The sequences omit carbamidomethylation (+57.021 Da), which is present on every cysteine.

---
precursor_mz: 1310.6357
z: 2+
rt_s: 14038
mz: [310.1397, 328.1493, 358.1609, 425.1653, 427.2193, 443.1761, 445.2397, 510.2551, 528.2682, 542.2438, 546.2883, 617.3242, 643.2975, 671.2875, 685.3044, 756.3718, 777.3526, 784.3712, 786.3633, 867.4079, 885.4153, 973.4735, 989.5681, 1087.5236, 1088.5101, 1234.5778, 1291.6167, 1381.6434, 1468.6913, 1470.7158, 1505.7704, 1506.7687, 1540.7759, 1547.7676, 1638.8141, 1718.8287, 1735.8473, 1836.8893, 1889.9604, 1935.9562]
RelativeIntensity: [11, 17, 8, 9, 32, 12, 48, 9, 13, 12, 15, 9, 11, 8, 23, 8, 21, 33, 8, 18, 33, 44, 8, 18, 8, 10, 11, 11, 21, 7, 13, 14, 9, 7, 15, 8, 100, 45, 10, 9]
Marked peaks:
445.2397,y4
546.2883,y5
617.3242,y6
777.3526,y7
973.4735,y9
1087.5236,y10
1234.5778,y11
1381.6434,y12
1468.6913,y13
1735.8473,y16
1836.8893,y17
1935.9562,y18
358.1609,b3
685.3044,b6
784.3712,b7
885.4153,b8
1718.8287,y16-NH3
867.4079,b8-H2O
756.3718,a7
310.1397,internal PTE-H2O
328.1493,internal PTE
427.2193,internal PTEV
443.1761,internal EDPT
528.2682,internal PTEVT
First choice: LEDPTEVTPGLSFFNPVCATPNSK (0.99)
Mods: only the fixed ones
Molecular formula: C116H178N28O39S
Monoisotopic mass: 2619.2527 Da
Matched intensity: 78%
Bonds covered: 13 of 23

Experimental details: The sample analysed here came from Homo sapiens. Sample details: strain: LoVo. The digest was prepared with trypsin. For these spectra the fragmentation method was HCD.